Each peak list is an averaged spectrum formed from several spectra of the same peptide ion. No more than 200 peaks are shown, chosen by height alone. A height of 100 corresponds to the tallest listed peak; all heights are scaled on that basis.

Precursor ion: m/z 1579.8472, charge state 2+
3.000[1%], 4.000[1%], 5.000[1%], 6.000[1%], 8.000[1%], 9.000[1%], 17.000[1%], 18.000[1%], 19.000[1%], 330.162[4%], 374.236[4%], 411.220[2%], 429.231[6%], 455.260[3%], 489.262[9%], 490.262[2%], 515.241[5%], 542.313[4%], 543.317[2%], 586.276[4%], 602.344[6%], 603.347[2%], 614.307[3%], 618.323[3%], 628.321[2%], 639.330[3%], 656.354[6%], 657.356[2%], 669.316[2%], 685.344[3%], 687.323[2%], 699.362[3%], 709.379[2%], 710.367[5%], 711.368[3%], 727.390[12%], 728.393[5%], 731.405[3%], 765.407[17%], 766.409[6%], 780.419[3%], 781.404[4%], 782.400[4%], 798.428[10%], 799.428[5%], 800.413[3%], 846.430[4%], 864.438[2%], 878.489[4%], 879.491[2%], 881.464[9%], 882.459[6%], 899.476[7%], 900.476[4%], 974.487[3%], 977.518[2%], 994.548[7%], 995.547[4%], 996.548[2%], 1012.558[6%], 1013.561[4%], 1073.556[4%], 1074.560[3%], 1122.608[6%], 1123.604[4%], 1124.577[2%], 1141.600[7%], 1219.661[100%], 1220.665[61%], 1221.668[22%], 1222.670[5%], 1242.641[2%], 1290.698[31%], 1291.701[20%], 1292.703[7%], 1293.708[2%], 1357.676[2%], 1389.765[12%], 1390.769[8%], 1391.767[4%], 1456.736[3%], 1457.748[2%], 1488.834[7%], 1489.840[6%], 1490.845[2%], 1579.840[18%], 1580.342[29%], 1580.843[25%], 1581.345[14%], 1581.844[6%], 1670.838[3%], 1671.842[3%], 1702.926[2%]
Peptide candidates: {"LVSELNAATLETDVDVVVAPPFIYIDQVK": "near certain"}
Modified residues: none; Chemical formula: C145H232N32O46; Matched intensity: 92%; Backbone bonds with an ion: 21 of 28; Order taken from the database: L1-E4, D15-V16, P21-F22, Q27-K29
Peaks accounted for: y10 1219.661, y10 M+1 1220.665, y11 1290.698, p(2+) M+1 1580.342, p(2+) M+2 1580.843, y10 M+2 1221.668, y11 M+1 1291.701, p(2+) 1579.840, y6 765.407, p(2+) M+3 1581.345, y12 1389.765, b7 727.390, b8 798.428, y4 489.262, b9-H2O 881.464, y12 M+1 1390.769, y13 1488.834, b10-H2O 994.548, b9 899.476, y11 M+2 1292.703, b11 1141.600, y13 M+1 1489.840, y5 602.344, b10 1012.558, y6 M+1 766.409, b4 429.231, b9-H2O M+1 882.459, b6 656.354, y9 1122.608, b7-NH3 710.367, b7 M+1 728.393, y10 M+3 1222.670, b8 M+1 799.428, b8-NH3 781.404, b8-NH3 M+1 782.400, b10-H2O M+1 995.547, y7 878.489, b5 542.313, b9 M+1 900.476, b10 M+1 1013.561, internal SEL 330.162, y12 M+2 1391.767, y9 M+1 1123.604, y3 374.236, b16 1670.838, internal PPFI 455.260, internal PPFIYI 731.405, internal PPFIY 618.323, b7-NH3 M+1 711.368, b8-H2O 780.419, b14 1456.736, b6-NH3 639.330, b16 M+1 1671.842, y13 M+2 1490.845, b11-NH3 1124.577, y15 1702.926, b6 M+1 657.356, b4-H2O 411.220, b12 1242.641, b5 M+1 543.317, b13 1357.676, y4 M+1 490.262, b7-H2O 709.379, b14 M+1 1457.748, b10-H2O M+2 996.548, y7 M+1 879.491, y11 M+3 1293.708, y5 M+1 603.347

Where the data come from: The sample was sourced from Zea mays. Spectra were acquired by CID fragmentation.